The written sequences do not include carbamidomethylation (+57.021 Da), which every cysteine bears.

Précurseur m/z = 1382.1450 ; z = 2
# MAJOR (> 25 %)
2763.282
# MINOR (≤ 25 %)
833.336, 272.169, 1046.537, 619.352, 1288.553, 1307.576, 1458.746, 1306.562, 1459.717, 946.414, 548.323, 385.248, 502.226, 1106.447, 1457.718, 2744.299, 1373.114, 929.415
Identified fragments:
* 272.17 = y2+
* 502.23 = b4+
* 548.32 = y4+
* 619.35 = y5+
* 833.34 = b7+
* 946.41 = b8+
* 1046.54 = y9+
* 1106.45 = b9+
* 1288.55 = b11-H2O+
* 1306.56 = b11+
* 1307.58 = b11+ M+1
* 1373.11 = precursor-H2O++
* 1457.72 = y13+
* 2763.28 = precursor+
Best candidate: CLDLSEDICSLPQDAGPCLAYLPR
Chance of being right: 90%
Modifications: only the fixed ones | Elemental formula: C117H187N31O40S3 | Theoretical neutral mass: 2762.2714 Da | Cleavages seen: 9 of 23 | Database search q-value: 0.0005 | Species: Mus musculus | Observed mass: 2762.275 Da | Order not fixed by the main ion series: C1-L4, S5-D7, S10-L11, P12-A15, G16-L19, Y21-L22, P23-R24

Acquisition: Species sampled: Mus musculus. Conditions of this sample: material: sperm from caudal epididymis; time: 8 weeks old; multiplexed genotypes: Tmem232 knockout and wild type. Digested with trypsin. MS used: timsTOF Pro. Fragments with a clear isotope pattern were recalculated as singly charged ions.